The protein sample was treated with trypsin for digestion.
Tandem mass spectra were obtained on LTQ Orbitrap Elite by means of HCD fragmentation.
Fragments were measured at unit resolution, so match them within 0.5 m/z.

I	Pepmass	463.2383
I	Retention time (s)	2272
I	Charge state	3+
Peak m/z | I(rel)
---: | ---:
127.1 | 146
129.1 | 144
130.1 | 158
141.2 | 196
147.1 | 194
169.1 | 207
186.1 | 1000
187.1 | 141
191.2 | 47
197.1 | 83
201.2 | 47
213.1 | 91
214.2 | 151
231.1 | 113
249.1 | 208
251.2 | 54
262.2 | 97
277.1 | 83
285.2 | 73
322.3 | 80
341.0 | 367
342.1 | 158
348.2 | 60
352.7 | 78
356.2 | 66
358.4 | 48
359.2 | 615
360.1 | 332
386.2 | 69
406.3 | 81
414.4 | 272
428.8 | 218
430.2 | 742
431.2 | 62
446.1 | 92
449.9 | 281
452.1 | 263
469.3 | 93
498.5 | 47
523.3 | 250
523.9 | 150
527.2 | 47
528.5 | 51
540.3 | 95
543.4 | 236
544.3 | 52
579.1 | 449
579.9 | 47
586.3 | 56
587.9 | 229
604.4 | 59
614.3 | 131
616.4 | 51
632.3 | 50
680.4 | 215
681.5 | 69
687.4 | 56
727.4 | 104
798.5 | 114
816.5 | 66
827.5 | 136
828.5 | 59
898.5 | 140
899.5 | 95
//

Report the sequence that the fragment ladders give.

The precursor appears at m/z 463.2383 with charge 3+; its neutral mass is 1386.693 Da.

Stepping through the y ions from the C-terminus, beginning from water plus a proton (19.018):
y1 147.1: +128.1 = K/Q
y2 262.2: +115.1 = D
y3 359.2: +97.0 = P
y4 430.2: +71.0 = A
y5 543.4: +113.2 = L/I
y6 680.4: +137.0 = H
y7 827.5: +147.1 = F
y8 898.5: +71.0 = A
From: last y ion; to: whole peptide (MH+); difference: 489.2 = an open gap

Putting the steps together: <gap 489.2>AFHLAPD(K/Q). This is not a full sequence. L stands for leucine or isoleucine, which have the same mass.

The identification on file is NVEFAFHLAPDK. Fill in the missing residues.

489.2 Da is NVEF, whose residues add up to 489.222.
Total: 1386.693 Da calculated, 1386.693 Da from the precursor.

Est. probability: 0.99
Interpreted peaks:
y1-H2O 129.1
y1-NH3 130.1
y1 147.1
a2 186.1
b2-NH3 197.1
b2 214.2
y2 262.2
y6 2+ 341.0
y3 359.2
y7 2+ or b7-H2O 2+ 414.4
y4 430.2
y4 isotope 431.2
y8 2+ 449.9
y9 2+ 523.3
y5 543.4
y10-H2O 2+ 579.1
y10 2+ 587.9
y6 680.4
y6 isotope 681.5
y7 827.5
y7 isotope 828.5
y8 898.5
y8 isotope 899.5